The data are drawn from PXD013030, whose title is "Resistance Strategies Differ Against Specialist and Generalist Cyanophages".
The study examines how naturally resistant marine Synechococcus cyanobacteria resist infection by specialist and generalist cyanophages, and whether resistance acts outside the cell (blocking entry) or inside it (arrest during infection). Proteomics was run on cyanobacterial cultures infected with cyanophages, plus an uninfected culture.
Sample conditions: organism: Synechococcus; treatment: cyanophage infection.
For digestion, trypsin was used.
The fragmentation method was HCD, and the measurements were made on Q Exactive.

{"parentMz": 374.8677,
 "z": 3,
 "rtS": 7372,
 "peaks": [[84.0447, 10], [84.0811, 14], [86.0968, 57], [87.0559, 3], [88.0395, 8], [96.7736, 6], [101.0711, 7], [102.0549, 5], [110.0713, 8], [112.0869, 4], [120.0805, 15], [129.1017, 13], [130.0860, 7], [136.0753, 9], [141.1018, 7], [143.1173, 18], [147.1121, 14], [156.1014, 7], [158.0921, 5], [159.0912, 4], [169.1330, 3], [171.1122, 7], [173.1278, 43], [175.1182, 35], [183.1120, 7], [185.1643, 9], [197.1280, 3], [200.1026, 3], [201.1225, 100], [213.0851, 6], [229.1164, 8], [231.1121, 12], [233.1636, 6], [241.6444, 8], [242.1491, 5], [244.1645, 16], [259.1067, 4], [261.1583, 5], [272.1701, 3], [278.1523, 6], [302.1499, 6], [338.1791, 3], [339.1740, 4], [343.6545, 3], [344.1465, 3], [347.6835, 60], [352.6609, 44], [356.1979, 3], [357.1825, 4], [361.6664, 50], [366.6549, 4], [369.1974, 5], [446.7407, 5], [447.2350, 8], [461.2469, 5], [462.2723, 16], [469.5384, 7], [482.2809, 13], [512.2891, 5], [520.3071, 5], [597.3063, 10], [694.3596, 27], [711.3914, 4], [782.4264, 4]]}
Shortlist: {"DITVPDIH(cam)R": "75%"}
Neutral mass: 1121.581 Da
Annotated peaks: a2 (201.1225), y5^2 (347.6835), imm(L/I) (86.0968), y1 (175.1182), y5 (694.3596), y3 (482.2809), y4 (597.3063), b2 (229.1164), a1 (88.0395), imm(H) (110.0713), y3^2 (241.6444), internal-PD (213.0851), y1-NH3 (158.0921), y2 (369.1974), y5-NH3^2 (339.1740), imm(R-NH3) (112.0869), internal-VP-CO (169.1330), internal-VP (197.1280)